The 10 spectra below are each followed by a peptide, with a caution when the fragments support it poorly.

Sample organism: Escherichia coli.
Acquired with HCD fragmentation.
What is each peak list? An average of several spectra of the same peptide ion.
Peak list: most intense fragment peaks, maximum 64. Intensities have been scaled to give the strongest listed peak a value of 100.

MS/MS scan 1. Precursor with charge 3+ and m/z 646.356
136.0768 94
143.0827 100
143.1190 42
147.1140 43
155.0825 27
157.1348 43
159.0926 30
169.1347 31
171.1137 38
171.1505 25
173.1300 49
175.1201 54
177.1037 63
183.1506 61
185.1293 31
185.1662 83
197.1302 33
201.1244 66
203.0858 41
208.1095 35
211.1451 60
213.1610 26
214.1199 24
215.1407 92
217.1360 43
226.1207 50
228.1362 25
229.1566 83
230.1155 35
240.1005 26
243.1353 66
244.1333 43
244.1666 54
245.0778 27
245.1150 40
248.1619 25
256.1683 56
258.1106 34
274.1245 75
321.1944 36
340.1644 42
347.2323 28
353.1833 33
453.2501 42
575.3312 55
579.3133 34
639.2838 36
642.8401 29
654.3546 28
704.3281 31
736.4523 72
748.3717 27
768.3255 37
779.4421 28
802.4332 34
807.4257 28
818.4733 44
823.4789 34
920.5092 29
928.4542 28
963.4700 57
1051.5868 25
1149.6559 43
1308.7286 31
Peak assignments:
  274.1245 b3+
  736.4523 y6+
  175.1201 y1+
  203.0858 b2+
  823.4789 y7+
  1308.7286 y12+
  1051.5868 y9+
Likeliest peptide: MAALIQ(+0.98)SGLDLSPIITHR (90%)

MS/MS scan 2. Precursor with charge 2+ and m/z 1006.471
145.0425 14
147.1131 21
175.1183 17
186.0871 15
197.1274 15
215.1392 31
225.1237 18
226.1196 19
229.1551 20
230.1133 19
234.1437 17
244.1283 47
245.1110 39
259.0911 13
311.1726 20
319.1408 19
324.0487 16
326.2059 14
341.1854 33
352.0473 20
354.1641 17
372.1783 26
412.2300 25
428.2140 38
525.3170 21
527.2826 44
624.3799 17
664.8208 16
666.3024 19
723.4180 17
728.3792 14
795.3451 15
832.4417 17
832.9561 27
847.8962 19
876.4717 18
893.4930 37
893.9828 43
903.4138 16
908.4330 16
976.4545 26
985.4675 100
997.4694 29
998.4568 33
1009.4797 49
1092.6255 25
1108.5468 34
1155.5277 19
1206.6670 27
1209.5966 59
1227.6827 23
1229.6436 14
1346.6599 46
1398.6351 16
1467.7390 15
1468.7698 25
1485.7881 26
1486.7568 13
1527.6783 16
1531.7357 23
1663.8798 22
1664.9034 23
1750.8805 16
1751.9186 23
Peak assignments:
  215.1392 a2+
  997.4694 precursor-H2O++
  372.1783 b3+
  147.1131 y1+
  229.1551 y2-NH3+
  1155.5277 y10+
  225.1237 b2-H2O+
  354.1641 b3-H2O+
  1398.6351 y12+
  1527.6783 y13+
Likeliest peptide: EIELEDKFENMGAQ(+0.98)MVK (65%); alternatively EIELEDKFEN(+0.98)MGAQMVK (20%)
The peaks do not settle the modification site.

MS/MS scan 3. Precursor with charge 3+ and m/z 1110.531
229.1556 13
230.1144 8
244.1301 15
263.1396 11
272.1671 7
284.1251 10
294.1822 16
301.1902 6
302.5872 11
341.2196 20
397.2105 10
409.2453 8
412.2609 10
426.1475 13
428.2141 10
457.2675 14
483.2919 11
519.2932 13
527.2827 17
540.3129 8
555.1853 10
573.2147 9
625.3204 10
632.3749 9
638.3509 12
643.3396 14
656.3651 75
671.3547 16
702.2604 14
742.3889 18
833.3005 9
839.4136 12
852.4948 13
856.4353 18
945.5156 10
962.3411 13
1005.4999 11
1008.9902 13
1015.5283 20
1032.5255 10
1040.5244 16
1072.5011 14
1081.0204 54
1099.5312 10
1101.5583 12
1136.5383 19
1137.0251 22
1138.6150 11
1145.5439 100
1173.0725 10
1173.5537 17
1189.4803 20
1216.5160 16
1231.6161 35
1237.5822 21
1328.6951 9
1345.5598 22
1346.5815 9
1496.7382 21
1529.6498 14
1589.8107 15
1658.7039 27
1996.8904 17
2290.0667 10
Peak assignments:
  1145.5439 y19++
  1658.7039 y12+
  1137.0251 y19-NH3++
  1345.5598 y9+
  1237.5822 y21++
  1189.4803 y7+
  341.2196 b3+
  1136.5383 y19-H2O++
  856.4353 b9+
  742.3889 b8+
  1996.8904 y16+
  1040.5244 b11+
  294.1822 PPV internal
  671.3547 b7+
  702.2604 y3+
  962.3411 y5+
  519.2932 PPVGPA internal
  839.4136 b9-NH3+
  483.2919 b5+
  555.1853 y2+
  2290.0667 y19+
  412.2609 b4+
  1346.5815 y9+ isotope
  540.3129 b6+
Likeliest peptide: LQVAAGMANPSPPVGPALGQQGVNIMEFC(+305.07)K (98%)

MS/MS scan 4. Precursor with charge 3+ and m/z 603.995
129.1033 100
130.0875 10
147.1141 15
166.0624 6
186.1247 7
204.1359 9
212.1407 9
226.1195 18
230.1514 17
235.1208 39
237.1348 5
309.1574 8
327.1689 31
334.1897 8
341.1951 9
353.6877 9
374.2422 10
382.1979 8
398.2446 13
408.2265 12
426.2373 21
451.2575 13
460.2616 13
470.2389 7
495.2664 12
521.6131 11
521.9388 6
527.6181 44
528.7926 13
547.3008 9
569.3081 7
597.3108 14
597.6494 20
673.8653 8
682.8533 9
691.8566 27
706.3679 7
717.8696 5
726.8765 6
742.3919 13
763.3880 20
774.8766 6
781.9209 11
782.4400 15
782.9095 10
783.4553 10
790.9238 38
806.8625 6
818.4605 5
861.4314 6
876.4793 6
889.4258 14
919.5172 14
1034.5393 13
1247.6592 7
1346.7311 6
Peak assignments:
  129.1033 y1-H2O+
  527.6181 y15+++
  790.9238 y15++
  763.3880 y7+
  230.1514 b2+
  147.1141 y1+
  742.3919 y14++
  1034.5393 y10+
  495.2664 y14+++
  781.9209 y15-H2O++
  130.0875 y1-NH3+
  341.1951 y3+
  204.1359 y2+
  212.1407 b2-H2O+
  547.3008 PHVNV internal
  353.6877 y6++
  334.1897 PHV internal
  673.8653 y13++
  382.1979 y7++
  706.3679 y6+
  470.2389 y4+
  186.1247 y2-H2O+
  569.3081 y5+
  1247.6592 y12+
  876.4793 y8+
  1346.7311 y13+
Likeliest peptide: TKPHVNVGTIGHVD(+14.02)HGK (99%)

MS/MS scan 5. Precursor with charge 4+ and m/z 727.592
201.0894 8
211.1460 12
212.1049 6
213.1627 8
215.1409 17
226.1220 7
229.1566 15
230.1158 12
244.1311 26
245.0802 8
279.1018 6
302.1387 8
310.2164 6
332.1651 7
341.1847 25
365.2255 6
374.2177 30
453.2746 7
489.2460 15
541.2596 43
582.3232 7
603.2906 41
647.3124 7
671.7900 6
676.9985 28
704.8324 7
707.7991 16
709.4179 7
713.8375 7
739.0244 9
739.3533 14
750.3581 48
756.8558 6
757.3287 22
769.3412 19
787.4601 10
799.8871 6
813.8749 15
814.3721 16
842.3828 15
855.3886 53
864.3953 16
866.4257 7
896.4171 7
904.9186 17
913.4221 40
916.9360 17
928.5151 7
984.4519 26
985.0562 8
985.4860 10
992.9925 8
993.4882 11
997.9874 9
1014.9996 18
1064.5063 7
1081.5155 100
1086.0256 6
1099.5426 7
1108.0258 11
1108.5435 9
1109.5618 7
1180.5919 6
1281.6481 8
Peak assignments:
  1081.5155 y9+
  750.3581 b7+
  541.2596 y9++
  603.2906 y5+
  913.4221 y7+
  374.2177 y3+
  984.4519 y8+
  1014.9996 y18++
  916.9360 y16++
  215.1409 IT internal
  489.2460 y4+
  1108.0258 y20++
  1108.5435 y20++ isotope
  1281.6481 y11+
  245.0802 ED internal
  302.1387 b3+
  201.0894 AE internal
  213.1627 VI internal
  332.1651 PAY internal
  1099.5426 y20-NH3++
  866.4257 y15++
  1064.5063 y9-NH3+
  896.4171 y7-NH3+
  279.1018 DY internal
  1180.5919 y10+
Likeliest peptide: TAEDYLGEPVTEAVITVPAYFNDAQR plus a potassium ion in place of a proton (+37.956 Da), site not determined (99%)

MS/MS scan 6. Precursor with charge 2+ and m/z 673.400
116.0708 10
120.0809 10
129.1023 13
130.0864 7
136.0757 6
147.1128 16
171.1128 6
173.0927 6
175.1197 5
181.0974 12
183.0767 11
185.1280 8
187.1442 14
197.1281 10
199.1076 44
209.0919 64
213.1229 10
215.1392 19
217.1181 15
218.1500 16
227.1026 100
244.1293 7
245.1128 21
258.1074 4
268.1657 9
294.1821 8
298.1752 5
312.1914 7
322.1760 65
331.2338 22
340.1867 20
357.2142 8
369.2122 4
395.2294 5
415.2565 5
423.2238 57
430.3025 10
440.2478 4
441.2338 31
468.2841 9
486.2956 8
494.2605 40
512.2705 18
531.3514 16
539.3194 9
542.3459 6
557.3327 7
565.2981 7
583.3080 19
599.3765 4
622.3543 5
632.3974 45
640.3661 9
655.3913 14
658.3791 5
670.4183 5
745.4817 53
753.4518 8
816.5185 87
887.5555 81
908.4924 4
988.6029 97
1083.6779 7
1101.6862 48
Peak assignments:
  227.1026 b2-H2O+
  988.6029 y10+
  816.5185 y8+
  887.5555 y9+
  745.4817 y7+
  1101.6862 y11+
  632.3974 y6+
  441.2338 b4-H2O+
  331.2338 y3+
  245.1128 b2+
  340.1867 b3-H2O+
  583.3080 b6-H2O+
  215.1392 TL internal
  512.2705 b5-H2O+
  218.1500 y2+
  531.3514 y5+
  147.1128 y1+
  217.1181 a2+
  187.1442 TL-CO internal
  129.1023 y1-H2O+
  430.3025 y4+
  116.0708 a1+
  197.1281 TL-H2O internal
  486.2956 y10-NH3++
  185.1280 AI internal
  357.2142 LTAA internal
  1083.6779 y11-H2O+
  130.0864 y1-NH3+
  244.1293 TAA internal
  542.3459 y11-H2O++
  173.0927 TA internal
  415.2565 ITTV internal
Likeliest peptide: (+42.01)-TTLTAAITTVLAK (99%)

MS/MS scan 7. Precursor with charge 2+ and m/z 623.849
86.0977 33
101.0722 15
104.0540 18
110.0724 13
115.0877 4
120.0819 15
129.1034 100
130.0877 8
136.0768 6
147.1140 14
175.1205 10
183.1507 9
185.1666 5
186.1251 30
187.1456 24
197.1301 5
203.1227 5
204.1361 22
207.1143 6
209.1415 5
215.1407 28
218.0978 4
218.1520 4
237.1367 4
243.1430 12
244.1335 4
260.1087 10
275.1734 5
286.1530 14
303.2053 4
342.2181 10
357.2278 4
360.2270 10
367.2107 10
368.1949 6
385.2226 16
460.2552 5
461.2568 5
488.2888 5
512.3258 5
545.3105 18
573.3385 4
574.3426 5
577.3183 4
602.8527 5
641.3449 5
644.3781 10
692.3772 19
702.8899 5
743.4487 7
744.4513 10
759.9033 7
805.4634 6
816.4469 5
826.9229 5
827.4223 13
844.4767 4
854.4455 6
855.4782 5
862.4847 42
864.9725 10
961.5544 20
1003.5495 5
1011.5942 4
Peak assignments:
  129.1034 y1-H2O+
  862.4847 y10+
  86.0977 immonium L/I
  186.1251 y2-H2O+
  204.1361 y2+
  961.5544 y11+
  692.3772 y8+
  545.3105 y7+
  385.2226 b4+
  120.0819 immonium F
  147.1140 y1+
  286.1530 b3+
  360.2270 y4+
  367.2107 b4-H2O+
  342.2181 y4-H2O+
  130.0877 y1-NH3+
  805.4634 y9+
  368.1949 b4-NH3+
  488.2888 y6+
  816.4469 b9+
  357.2278 a4+
  303.2053 y3+
Likeliest peptide: (+43.01)-GGKVGLFGGAGVGK (95%)

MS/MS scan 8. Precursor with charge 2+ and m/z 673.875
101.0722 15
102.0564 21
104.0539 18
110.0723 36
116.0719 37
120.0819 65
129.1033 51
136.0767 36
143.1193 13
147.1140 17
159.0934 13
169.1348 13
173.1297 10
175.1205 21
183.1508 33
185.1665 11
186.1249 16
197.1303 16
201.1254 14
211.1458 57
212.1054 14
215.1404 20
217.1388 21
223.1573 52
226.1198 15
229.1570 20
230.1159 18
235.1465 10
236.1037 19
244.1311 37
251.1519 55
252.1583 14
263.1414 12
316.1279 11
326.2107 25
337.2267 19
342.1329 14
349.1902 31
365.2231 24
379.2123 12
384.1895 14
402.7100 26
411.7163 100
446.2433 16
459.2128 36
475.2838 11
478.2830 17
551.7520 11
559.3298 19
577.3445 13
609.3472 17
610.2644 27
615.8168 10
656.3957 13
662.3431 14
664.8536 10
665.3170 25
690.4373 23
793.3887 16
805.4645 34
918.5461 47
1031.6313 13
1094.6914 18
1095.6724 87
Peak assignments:
  120.0819 immonium F
  918.5461 y8+
  805.4645 y7+
  690.4373 y6+
  175.1205 y1+
  478.2830 y4+
  1031.6313 y9+
  577.3445 y5+
  379.2123 y3+
  316.1279 b4+
Likeliest peptide: GGNSLLDLVVFGR (99%)

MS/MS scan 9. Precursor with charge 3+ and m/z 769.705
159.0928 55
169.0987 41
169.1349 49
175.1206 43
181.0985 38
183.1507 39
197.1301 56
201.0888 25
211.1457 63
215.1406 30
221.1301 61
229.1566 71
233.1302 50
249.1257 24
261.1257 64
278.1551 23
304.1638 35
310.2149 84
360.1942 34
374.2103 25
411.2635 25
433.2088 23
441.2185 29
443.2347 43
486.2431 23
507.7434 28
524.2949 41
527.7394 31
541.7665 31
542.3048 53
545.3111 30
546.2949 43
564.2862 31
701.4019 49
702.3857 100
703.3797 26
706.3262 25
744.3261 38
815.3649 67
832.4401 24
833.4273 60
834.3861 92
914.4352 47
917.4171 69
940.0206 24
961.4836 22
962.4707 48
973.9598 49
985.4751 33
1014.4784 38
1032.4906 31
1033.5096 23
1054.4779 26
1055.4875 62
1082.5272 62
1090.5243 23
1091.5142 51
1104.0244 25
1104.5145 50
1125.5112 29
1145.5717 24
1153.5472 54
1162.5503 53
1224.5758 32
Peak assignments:
  702.3857 y6+
  834.3861 b8+
  833.4273 y7+
  1162.5503 y10+
  1091.5142 y9+
  962.4707 y8+
  175.1206 y1+
  546.2949 y4+
  1014.4784 b10-H2O+
  304.1638 y2+
  1032.4906 b10+
  703.3797 y6+ isotope
  706.3262 b7+
  1145.5717 b11+
  486.2431 b5+
  433.2088 y3+
  1033.5096 b10+ isotope
Likeliest peptide: MPSAVGYQPTLAEEMGVLQ(+0.98)ER (99%)

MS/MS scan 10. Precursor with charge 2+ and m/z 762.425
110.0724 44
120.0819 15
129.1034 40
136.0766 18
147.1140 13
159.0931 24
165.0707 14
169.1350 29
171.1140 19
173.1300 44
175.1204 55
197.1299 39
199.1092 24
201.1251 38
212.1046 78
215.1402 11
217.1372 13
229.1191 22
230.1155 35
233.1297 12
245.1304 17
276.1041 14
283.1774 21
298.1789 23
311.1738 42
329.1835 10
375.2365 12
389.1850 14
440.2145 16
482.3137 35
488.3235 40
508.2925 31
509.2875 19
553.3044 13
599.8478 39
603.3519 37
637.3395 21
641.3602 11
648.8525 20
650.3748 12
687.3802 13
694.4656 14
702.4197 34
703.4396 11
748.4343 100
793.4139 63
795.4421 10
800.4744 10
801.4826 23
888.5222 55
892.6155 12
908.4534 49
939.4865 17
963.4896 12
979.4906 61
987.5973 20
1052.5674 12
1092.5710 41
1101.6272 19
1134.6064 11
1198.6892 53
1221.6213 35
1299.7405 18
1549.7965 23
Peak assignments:
  175.1204 y1+
  888.5222 y8+
  1198.6892 y11+
  311.1738 PNV internal
  488.3235 y4+
  197.1299 a2+
  599.8478 y11++
  603.3519 y5+
  702.4197 y6+
  801.4826 y7+
  298.1789 a3+
  987.5973 y9+
  1101.6272 y10+
  1299.7405 y12+
  375.2365 y3+
  650.3748 y12++
  641.3602 y12-H2O++
Likeliest peptide: (+27.99)-VPTPNVSVVDLTVR (85%); alternatively VPT(+27.99)PNVSVVDLTVR (10%)
The peaks do not settle the modification site.